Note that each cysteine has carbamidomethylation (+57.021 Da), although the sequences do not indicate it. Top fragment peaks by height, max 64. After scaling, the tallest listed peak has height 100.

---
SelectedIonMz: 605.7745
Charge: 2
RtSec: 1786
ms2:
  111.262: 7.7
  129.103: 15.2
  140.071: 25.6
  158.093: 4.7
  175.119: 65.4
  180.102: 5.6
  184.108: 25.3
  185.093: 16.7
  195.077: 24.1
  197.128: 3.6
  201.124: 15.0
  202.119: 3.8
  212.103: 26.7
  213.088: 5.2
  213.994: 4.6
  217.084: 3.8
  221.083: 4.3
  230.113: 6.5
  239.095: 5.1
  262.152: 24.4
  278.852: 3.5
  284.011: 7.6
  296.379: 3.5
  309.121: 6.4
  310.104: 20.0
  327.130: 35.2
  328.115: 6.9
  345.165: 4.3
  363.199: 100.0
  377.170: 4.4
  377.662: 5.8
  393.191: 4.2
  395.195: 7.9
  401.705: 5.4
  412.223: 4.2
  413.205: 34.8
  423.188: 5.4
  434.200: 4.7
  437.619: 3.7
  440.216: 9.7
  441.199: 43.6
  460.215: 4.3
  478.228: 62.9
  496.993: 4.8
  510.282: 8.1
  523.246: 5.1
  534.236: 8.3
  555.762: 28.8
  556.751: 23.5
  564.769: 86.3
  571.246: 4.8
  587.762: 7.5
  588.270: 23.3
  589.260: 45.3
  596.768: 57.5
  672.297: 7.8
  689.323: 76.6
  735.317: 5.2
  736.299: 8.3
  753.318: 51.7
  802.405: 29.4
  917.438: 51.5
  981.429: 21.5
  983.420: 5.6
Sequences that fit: {"QTDLM(ox)QDTSR": "99%"}
PTMs: oxidation on M5 | Share of listed intensity explained: 63% | Cleavages seen: 6 of 9 | Protein: Oncostatin-M (OSM, P13725) | Residues: 45-54 | Taxon: Homo sapiens | Neutral mass: 1209.534 Da
Matched peaks:
ion	m/z
y3+	363.199
y6-CH4SO+	689.323
y1+	175.119
y4+	478.228
parent-H2O++	596.768
y6+	753.318
y8-CH4SO+	917.438
y5-NH3+	589.260
b4-NH3+	441.199
b3-H2O+	327.130
y7-CH4SO+	802.405
b2-H2O+	212.103
y2+	262.152
y5-H2O+	588.270
y8+	981.429
b4-H2O+	440.216
y6-NH3+	736.299
b3-NH3+	328.115
b2+	230.113
b2-NH3+	213.088
y6-H2O+	735.317
y1-NH3+	158.093
y6++	377.170
y6-CH4SO++	345.165
y4-H2O+	460.215
int. TD	217.084
a2+	202.119

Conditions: The sample was taken from Homo sapiens. Digestion was done with trypsin. How were the ions fragmented? By HCD.